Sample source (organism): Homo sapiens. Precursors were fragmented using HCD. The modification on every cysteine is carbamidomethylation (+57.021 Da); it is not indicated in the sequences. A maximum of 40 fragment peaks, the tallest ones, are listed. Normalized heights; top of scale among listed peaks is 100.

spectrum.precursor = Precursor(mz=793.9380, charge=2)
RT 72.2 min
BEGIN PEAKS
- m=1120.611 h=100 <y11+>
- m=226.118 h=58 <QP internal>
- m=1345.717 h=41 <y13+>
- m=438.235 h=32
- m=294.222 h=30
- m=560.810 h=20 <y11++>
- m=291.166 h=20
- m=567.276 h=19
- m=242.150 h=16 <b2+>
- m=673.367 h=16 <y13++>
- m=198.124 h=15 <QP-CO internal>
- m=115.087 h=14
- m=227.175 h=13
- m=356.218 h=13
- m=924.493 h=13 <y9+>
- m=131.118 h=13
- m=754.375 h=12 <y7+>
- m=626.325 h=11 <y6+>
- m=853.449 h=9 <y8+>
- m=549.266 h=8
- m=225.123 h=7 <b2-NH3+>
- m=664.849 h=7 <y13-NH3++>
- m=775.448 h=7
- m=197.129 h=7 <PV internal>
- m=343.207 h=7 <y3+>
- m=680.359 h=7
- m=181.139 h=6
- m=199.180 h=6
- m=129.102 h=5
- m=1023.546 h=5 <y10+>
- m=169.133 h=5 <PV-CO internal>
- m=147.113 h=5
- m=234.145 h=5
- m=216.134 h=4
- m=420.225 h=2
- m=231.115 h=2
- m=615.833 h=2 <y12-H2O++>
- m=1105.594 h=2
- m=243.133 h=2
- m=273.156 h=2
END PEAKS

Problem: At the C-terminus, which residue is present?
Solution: Arginine, i.e. R.

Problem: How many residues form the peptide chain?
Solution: 15 amino acid residues.

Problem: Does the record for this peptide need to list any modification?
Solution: No, nothing to report.

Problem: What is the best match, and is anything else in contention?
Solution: LQPQPVAVQGPEPAR
P(correct): 99%

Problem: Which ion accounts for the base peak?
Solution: What appears at m/z 1120.611 is y11+, namely the last 11 residues (PVAVQGPEPAR), charge 1+.

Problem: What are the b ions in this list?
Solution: b2.

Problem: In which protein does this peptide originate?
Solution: Putative divalent cation/proton antiporter TMEM165 (TMEM165, Q9HC07), residues 53 to 67.

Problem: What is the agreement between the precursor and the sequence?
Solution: Theory gives m/z 793.9361; the error is then +2.4 ppm.